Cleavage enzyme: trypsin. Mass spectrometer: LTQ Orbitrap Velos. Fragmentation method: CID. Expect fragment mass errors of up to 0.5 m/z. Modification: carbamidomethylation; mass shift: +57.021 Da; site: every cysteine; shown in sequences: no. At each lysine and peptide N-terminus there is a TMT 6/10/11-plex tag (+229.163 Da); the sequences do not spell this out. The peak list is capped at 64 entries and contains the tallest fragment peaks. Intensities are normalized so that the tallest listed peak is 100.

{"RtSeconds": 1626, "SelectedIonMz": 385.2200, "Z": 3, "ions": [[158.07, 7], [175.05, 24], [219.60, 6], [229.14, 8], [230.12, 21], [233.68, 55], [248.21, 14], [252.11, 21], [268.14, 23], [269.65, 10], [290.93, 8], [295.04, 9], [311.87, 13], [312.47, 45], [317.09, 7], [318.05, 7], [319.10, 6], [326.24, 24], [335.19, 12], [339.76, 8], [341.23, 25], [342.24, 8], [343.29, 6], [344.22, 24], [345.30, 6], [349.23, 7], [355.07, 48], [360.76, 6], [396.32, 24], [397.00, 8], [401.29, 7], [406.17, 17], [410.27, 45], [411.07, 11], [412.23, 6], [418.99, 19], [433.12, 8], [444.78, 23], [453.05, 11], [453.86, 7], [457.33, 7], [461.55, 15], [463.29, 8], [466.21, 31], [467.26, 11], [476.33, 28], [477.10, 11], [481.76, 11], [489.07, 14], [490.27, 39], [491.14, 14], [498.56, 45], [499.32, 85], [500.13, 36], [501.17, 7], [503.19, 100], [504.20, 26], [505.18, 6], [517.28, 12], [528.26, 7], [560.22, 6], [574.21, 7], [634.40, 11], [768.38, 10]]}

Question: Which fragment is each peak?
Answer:
158.07 → y1-NH3
175.05 → y1
252.11 → y4 2+
290.93 → b3 2+
326.24 → b4 2+
335.19 → y2
406.17 → y3
410.27 → b6 2+
466.21 → b2-NH3
467.26 → b2-NH3 iso1
490.27 → b7 2+
503.19 → y4
504.20 → y4 iso1
574.21 → y5
768.38 → y7

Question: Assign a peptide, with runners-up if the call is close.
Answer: RPPAPACR - confident

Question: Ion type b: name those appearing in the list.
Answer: b3, b4, b6 and b7.

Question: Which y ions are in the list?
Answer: y1, y2, y3, y4, y5 and y7.